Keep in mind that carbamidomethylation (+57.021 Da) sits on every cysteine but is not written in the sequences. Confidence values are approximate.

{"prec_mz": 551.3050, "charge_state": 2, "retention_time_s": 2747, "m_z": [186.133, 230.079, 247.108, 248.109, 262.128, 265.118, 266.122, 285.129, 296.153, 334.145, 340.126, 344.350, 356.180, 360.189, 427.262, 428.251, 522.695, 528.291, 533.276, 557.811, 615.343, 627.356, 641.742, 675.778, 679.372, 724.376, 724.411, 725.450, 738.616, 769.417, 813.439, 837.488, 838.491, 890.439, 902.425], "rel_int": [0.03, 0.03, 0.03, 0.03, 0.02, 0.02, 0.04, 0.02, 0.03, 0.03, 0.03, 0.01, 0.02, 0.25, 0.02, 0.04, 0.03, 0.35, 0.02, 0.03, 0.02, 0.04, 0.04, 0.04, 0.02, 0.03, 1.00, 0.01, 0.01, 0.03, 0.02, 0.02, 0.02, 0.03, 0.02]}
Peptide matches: {"YTIPVPANAR": "90%"}
Modifications: none
Monoisotopic mass: 1100.5978 Da
Mass error: -2.2 ppm
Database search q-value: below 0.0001
Source protein: RagB/SusD domain protein (Fjoh_4672, A5FAV5)
Taxon: Flavobacterium johnsoniae
Peak annotations:
ion	m/z
b(2)-18	247.108
b(2)	265.118
b(3)-18	360.189
y(5)	528.291
y(6)	627.356
y(7)	724.411
y(8)	837.488
y(8) iso1	838.491

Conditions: The sample was sourced from Flavobacterium johnsoniae. Experimental condition: medium: CYE medium. Digestion: trypsin. For these measurements the instrument was timsTOF Pro.